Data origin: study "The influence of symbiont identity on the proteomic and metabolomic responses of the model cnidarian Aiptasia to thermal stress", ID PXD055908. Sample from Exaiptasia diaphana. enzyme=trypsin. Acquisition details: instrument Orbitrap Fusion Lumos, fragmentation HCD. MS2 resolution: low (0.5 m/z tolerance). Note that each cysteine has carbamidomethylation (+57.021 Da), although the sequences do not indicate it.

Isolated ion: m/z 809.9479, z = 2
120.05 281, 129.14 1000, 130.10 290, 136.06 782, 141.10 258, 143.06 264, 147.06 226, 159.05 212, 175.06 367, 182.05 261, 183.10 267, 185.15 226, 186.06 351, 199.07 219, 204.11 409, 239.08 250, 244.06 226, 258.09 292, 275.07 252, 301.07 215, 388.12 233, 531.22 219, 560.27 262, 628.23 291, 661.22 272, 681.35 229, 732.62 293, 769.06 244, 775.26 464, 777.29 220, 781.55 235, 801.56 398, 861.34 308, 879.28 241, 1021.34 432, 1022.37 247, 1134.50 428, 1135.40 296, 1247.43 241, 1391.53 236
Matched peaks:
y1 +K	147.06
y2 +G	204.11
y3 +A	275.07
y4 +L	388.12
y6 +GD	560.27
y7 +T	661.22
y9 +SL	861.34
y10 +C	1021.34
y11 +L	1134.50
y14 +TGV	1391.53
y2-H2O	186.06
y3-NH3	258.09
a3	301.07
y1-H2O or y3-H2O 2+	129.14
y10 isotope	1022.37
y11 isotope	1135.40
Proposed sequence: KVTGVLCSLTGDLAGK - 99%
Modified residues: only the fixed ones
Calculated monoisotopic mass: 1617.8760 Da
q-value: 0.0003
Protein match: Arginine kinase (A0A913WVJ4)
Stretches of unproven order: K1-V2, T3-V5, S8-L9, G11-D12